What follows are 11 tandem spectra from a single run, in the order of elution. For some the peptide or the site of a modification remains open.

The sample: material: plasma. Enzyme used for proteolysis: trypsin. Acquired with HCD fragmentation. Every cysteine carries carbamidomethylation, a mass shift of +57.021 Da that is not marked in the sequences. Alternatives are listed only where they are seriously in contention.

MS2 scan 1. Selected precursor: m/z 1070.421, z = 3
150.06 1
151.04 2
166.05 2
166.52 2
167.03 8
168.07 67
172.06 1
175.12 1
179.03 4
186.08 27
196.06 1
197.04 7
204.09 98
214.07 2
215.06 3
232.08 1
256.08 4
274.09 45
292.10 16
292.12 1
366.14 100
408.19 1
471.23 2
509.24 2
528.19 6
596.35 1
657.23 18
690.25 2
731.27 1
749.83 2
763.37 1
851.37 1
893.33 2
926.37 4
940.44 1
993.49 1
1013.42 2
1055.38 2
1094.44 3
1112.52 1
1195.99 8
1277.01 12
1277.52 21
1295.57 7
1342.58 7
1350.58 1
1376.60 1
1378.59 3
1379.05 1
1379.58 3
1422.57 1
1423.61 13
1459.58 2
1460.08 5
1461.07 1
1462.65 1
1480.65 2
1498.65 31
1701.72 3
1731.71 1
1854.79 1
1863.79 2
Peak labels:
* 408.19 = y3
* 509.24 = y4
* 926.37 = y7
* 168.07 = ox HexNAc-2H2O
* 186.08 = ox HexNAc-H2O
* 204.09 = ox HexNAc
* 274.09 = ox NeuAc-H2O
* 292.10 = ox NeuAc
* 366.14 = ox HexHexNAc
* 528.19 = ox Hex2HexNAc
* 657.23 = ox HexHexNAcNeuAc
* 749.83 = Y1²⁺
* 851.37 = Y2²⁺
* 1013.42 = Y4²⁺
* 1094.44 = Y5²⁺
* 1295.57 = Y0
* 1498.65 = Y1
* 1701.72 = Y2
* 1863.79 = Y3
ID: GVN[Glycan:HexNAc4Hex5NeuAc1]VCQETCTK
Confidence: 90%
Lower-ranked matches: none in contention
Mods: an N-glycan of composition HexNAc4Hex5NeuAc1 on N3
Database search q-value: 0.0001

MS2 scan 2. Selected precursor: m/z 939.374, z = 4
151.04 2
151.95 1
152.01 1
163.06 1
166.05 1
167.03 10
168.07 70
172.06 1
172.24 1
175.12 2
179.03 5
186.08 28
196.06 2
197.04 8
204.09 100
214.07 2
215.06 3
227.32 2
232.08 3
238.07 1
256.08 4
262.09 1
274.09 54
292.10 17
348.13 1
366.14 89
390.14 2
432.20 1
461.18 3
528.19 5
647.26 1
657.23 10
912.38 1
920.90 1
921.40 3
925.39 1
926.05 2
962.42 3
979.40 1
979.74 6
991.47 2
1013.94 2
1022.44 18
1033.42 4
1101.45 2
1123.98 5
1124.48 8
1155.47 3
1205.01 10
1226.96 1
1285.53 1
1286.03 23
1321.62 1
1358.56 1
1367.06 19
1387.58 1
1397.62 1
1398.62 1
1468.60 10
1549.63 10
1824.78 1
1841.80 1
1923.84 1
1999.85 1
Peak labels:
* 175.12 = y1
* 262.09 = b2
* 390.14 = b3
* 461.18 = b4
* 647.26 = b5
* 168.07 = ox HexNAc-2H2O
* 186.08 = ox HexNAc-H2O
* 204.09 = ox HexNAc
* 274.09 = ox NeuAc-H2O
* 292.10 = ox NeuAc
* 366.14 = ox HexHexNAc
* 528.19 = ox Hex2HexNAc
* 657.23 = ox HexHexNAcNeuAc
* 920.90 = Y0²⁺
* 1022.44 = Y1²⁺
* 1123.98 = Y2²⁺
* 1205.01 = Y3²⁺
* 1286.03 = Y4²⁺
* 1367.06 = Y5²⁺
* 1124.48 = Y2²⁺ isotope
ID: TCQAWSSMTPHQHN[Glycan:HexNAc4Hex5NeuAc1]R
Confidence: 90%
Lower-ranked matches: none in contention
Mods: an N-glycan of composition HexNAc4Hex5NeuAc1 on N14
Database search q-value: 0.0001

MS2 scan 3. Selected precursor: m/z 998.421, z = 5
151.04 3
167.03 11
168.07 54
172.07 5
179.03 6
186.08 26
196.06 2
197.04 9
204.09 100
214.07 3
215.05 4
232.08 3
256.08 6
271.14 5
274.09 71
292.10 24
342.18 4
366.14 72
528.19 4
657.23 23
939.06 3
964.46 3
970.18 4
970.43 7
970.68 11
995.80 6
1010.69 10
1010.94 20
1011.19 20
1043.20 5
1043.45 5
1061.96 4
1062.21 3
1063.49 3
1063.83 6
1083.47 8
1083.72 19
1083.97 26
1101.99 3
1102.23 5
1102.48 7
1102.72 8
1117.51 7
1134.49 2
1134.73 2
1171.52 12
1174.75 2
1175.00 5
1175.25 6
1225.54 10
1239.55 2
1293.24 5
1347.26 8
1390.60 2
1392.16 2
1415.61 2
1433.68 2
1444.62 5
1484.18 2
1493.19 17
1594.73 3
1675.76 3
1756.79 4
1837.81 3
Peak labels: nothing assigned
ID: unidentified

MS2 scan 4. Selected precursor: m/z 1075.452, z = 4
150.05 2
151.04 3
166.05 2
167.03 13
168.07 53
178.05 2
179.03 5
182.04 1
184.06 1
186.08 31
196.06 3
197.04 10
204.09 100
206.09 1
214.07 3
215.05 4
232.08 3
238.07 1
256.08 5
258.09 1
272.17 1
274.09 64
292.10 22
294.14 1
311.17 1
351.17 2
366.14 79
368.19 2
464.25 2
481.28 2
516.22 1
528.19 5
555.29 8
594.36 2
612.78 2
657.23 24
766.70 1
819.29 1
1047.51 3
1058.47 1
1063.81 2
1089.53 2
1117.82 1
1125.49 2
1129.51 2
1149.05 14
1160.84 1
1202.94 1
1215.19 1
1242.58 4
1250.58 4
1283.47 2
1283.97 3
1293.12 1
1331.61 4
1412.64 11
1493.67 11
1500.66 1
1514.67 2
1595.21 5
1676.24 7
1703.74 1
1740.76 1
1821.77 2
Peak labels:
* 555.29 = y5
* 1058.47 = y10
* 1129.51 = y11
* 1500.66 = y15
* 311.17 = b3
* 368.19 = b4
* 481.28 = b5
* 594.36 = b6
* 294.14 = b3-NH3
* 351.17 = b4-NH3
* 464.25 = b5-NH3
* 168.07 = ox HexNAc-2H2O
* 186.08 = ox HexNAc-H2O
* 204.09 = ox HexNAc
* 274.09 = ox NeuAc-H2O
* 292.10 = ox NeuAc
* 366.14 = ox HexHexNAc
* 528.19 = ox Hex2HexNAc
* 657.23 = ox HexHexNAcNeuAc
* 1047.51 = Y0²⁺
* 1149.05 = Y1²⁺
* 1250.58 = Y2²⁺
* 1331.61 = Y3²⁺
* 1412.64 = Y4²⁺
* 1493.67 = Y5²⁺
ID: NPVGLIGAEN[Glycan:HexNAc4Hex5NeuAc2]ATGETDPSHSK
Confidence: 90%
Lower-ranked matches: none in contention
Mods: an N-glycan of composition HexNAc4Hex5NeuAc2 on N10
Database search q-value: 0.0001

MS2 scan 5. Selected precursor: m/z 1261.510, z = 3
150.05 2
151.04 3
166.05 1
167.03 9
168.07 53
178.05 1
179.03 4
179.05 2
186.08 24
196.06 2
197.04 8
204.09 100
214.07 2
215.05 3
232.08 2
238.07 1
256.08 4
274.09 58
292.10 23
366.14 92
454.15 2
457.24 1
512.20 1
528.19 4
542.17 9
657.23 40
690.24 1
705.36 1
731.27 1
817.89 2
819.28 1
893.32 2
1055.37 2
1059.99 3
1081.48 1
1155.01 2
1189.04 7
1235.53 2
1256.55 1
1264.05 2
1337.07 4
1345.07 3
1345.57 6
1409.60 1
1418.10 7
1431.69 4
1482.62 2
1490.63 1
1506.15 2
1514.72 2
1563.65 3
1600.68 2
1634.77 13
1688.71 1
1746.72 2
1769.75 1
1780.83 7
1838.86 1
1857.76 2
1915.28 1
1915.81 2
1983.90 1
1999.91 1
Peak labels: nothing assigned
ID: unknown

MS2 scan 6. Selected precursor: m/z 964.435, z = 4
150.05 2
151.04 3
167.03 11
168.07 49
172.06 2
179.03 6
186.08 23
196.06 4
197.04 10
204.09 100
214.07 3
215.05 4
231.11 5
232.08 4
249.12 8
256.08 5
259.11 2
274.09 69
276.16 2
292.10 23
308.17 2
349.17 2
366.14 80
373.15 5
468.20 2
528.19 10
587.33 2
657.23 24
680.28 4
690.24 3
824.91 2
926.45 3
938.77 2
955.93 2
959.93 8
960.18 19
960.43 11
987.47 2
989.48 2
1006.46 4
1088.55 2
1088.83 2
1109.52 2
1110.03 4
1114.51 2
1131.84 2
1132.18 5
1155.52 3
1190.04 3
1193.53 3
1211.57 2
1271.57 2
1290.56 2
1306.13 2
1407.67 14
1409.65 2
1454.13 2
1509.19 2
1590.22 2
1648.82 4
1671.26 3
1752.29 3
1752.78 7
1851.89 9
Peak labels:
* 349.17 = y3
* 1409.65 = y14
* 308.17 = b3
* 468.20 = b4
* 680.28 = b6
* 989.48 = b9
* 1088.55 = b10
* 168.07 = ox HexNAc-2H2O
* 186.08 = ox HexNAc-H2O
* 204.09 = ox HexNAc
* 366.14 = ox HexHexNAc
* 528.19 = ox Hex2HexNAc
* 938.77 = Y1³⁺
* 1006.46 = Y2³⁺
* 1114.51 = Y4³⁺
* 1306.13 = Y0²⁺
* 1407.67 = Y1²⁺
* 1509.19 = Y2²⁺
* 1590.22 = Y3²⁺
* 1671.26 = Y4²⁺
* 1752.29 = Y5²⁺
* 1752.78 = Y5²⁺ isotope
ID: LGHCPDPVLVNGEFSSSGPVNVSDK carrying about 1241 Da of N-glycan of unsettled composition, taking the precursor as the M+2 isotope peak
Confidence: 90%
Lower-ranked matches: none in contention

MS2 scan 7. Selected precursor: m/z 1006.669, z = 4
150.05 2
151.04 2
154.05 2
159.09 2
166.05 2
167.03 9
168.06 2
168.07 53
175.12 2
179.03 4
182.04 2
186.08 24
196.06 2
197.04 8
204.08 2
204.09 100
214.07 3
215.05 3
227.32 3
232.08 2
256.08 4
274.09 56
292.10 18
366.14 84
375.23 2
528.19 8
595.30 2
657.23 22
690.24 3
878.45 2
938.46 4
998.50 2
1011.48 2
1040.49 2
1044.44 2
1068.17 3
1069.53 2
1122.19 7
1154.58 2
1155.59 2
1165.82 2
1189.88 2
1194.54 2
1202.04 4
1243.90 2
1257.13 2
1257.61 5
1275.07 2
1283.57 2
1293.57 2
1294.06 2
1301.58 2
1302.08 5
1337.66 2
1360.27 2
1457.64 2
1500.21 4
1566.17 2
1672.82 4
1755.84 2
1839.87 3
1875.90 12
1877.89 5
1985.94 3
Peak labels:
* 175.12 = y1
* 375.23 = y3
* 998.50 = y8
* 1069.53 = y9
* 1257.61 = y11
* 1194.54 = b11-NH3
* 168.07 = ox HexNAc-2H2O
* 186.08 = ox HexNAc-H2O
* 204.09 = ox HexNAc
* 274.09 = ox NeuAc-H2O
* 292.10 = ox NeuAc
* 366.14 = ox HexHexNAc
* 528.19 = ox Hex2HexNAc
* 657.23 = ox HexHexNAcNeuAc
* 938.46 = Y1²⁺
* 1011.48 = Y1+Fuc²⁺
* 1202.04 = Y4²⁺
* 1672.82 = Y0
* 1875.90 = Y1
ID: N[Glycan:HexNAc4Hex5Fuc1NeuAc2]TSISTAYMELSSLR
Confidence: 90%
Lower-ranked matches: none in contention
Mods: an N-glycan of composition HexNAc4Hex5Fuc1NeuAc2 on N1
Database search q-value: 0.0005

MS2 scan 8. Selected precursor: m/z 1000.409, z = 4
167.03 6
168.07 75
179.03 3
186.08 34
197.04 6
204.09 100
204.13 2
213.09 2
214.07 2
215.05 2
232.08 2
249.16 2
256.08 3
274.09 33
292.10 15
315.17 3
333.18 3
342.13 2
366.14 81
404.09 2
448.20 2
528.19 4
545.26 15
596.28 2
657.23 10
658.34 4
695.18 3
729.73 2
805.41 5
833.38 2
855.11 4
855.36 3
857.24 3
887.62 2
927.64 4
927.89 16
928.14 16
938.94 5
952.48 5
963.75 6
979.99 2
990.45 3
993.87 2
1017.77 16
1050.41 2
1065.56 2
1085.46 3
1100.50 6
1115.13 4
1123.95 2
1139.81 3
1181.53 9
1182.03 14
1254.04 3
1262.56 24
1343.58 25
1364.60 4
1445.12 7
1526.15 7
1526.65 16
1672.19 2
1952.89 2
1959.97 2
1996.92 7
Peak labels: nothing assigned
ID: not identified

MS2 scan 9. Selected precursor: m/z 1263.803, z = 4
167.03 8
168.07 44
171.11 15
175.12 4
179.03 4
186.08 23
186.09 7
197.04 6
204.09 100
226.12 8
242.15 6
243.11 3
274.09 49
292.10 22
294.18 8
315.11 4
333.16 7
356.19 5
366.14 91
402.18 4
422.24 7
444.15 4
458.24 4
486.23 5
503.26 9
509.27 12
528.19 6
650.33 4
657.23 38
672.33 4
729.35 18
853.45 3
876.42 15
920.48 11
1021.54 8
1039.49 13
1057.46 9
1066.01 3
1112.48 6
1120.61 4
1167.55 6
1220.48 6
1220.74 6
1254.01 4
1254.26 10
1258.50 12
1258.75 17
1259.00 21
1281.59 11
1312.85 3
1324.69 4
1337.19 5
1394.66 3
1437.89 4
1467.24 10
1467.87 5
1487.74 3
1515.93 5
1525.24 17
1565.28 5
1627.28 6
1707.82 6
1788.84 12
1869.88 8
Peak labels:
* 175.12 = y1
* 920.48 = y8
* 1021.54 = y9
* 1120.61 = y10
* 1324.69 = y12
* 1487.74 = y13
* 186.09 = b2
* 672.33 = b7
* 168.07 = ox HexNAc-2H2O
* 186.08 = ox HexNAc-H2O
* 204.09 = ox HexNAc
* 274.09 = ox NeuAc-H2O
* 292.10 = ox NeuAc
* 366.14 = ox HexHexNAc
* 528.19 = ox Hex2HexNAc
* 657.23 = ox HexHexNAcNeuAc
* 1525.24 = Y1²⁺
* 1707.82 = Y3²⁺
* 1788.84 = Y4²⁺
* 1869.88 = Y5²⁺
* 242.15 = internal-LQ
ID: AN[Glycan:HexNAc4Hex5NeuAc2]LSSQALQMSLDYGFVTPLTSM[Oxidation]SIR with an M+1 precursor
Confidence: 90%
Lower-ranked matches: none in contention
Mods: an N-glycan of composition HexNAc4Hex5NeuAc2 on N2 and oxidation on M23
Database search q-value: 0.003

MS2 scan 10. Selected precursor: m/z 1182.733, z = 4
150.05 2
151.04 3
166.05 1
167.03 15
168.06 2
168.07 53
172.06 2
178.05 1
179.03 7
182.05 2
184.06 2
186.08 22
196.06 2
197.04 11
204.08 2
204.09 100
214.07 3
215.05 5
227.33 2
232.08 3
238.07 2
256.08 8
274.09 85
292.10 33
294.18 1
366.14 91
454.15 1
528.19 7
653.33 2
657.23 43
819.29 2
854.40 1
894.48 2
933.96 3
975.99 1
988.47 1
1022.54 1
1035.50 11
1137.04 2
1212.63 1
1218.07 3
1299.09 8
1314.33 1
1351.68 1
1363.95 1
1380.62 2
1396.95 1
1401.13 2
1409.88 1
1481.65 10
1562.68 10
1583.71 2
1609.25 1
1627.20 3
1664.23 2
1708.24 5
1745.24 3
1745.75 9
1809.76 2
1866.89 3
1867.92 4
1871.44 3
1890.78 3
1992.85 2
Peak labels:
* 294.18 = y2
* 653.33 = y5
* 894.48 = y7
* 1022.54 = y8
* 168.07 = ox HexNAc-2H2O
* 186.08 = ox HexNAc-H2O
* 204.09 = ox HexNAc
* 274.09 = ox NeuAc-H2O
* 292.10 = ox NeuAc
* 366.14 = ox HexHexNAc
* 528.19 = ox Hex2HexNAc
* 657.23 = ox HexHexNAcNeuAc
* 933.96 = Y0²⁺
* 1035.50 = Y1²⁺
* 1137.04 = Y2²⁺
* 1218.07 = Y3²⁺
* 1299.09 = Y4²⁺
ID: LGACN[Glycan:HexNAc5Hex6NeuAc3]DTLQQLMEVFK
Confidence: 90%
Lower-ranked matches: none in contention
Mods: an N-glycan of composition HexNAc5Hex6NeuAc3 on N5
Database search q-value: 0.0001

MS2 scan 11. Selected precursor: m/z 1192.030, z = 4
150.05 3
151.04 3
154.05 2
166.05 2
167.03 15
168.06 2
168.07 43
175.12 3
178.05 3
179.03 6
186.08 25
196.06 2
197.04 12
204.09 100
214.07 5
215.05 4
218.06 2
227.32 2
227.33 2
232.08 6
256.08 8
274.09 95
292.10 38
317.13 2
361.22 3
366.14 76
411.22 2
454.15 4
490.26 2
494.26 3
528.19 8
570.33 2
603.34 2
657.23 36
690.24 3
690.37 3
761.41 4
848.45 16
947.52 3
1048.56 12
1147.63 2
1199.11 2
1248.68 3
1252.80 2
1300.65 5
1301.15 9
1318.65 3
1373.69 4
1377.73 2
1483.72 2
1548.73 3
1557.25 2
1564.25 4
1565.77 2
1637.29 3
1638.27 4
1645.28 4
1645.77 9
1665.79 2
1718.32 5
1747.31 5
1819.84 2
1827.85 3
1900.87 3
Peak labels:
* 175.12 = y1
* 361.22 = y3
* 490.26 = y4
* 603.34 = y5
* 690.37 = y6
* 761.41 = y7
* 848.45 = y8
* 947.52 = y9
* 1048.56 = y10
* 1147.63 = y11
* 1248.68 = y12
* 1377.73 = y13
* 218.06 = b2
* 317.13 = b3
* 168.07 = ox HexNAc-2H2O
* 186.08 = ox HexNAc-H2O
* 204.09 = ox HexNAc
* 274.09 = ox NeuAc-H2O
* 292.10 = ox NeuAc
* 366.14 = ox HexHexNAc
* 528.19 = ox Hex2HexNAc
* 657.23 = ox HexHexNAcNeuAc
* 1199.11 = Y0²⁺
* 1300.65 = Y1²⁺
* 1373.69 = Y1+Fuc²⁺
* 1564.25 = Y4²⁺
* 1645.28 = Y5²⁺
* 1301.15 = Y1²⁺ isotope
* 1645.77 = Y5²⁺ isotope
ID: GCVLLSYLNETVTVSASLESVR with an N-glycan of about 2368 Da, composition not settled
Confidence: 90%
Lower-ranked matches: none in contention